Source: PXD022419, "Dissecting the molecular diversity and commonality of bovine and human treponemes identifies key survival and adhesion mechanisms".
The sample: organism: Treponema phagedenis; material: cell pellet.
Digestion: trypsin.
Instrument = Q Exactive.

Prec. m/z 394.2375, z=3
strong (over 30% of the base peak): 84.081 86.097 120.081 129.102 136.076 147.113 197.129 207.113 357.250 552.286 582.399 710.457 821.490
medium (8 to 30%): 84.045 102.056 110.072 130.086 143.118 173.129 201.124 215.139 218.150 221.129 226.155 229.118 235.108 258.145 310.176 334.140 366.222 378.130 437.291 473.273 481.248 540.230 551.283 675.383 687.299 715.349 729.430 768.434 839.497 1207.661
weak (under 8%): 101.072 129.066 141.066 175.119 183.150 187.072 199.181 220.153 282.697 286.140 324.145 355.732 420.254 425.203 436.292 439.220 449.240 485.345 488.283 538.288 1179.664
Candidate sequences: {"ELVEGAPKPLK": "confident, 99%"}
PTMs: none
Elemental formula: C54H93N13O16
Precursor error: +3.7 ppm
Backbone bonds with an ion: 6 of 10
Source protein: Large ribosomal subunit protein bL12 (rplL, A0A0B7GZL7)
Location: 94-104
Residues whose order the peaks leave open: E1-V3, G5-A6, P9-L10
Fragment ions: {"84.045": "immonium E-H2O", "84.081": "immonium K-NH3", "86.097": "immonium L/I", "102.056": "a1", "129.102": "y1-H2O", "130.086": "y1-NH3", "147.113": "y1", "215.139": "a2", "286.140": "VEG internal", "355.732": "y7^2", "357.250": "y3", "420.254": "y8^2", "436.292": "PKPL internal", "485.345": "y4", "582.399": "y5", "710.457": "y7", "821.490": "y8-H2O", "839.497": "y8"}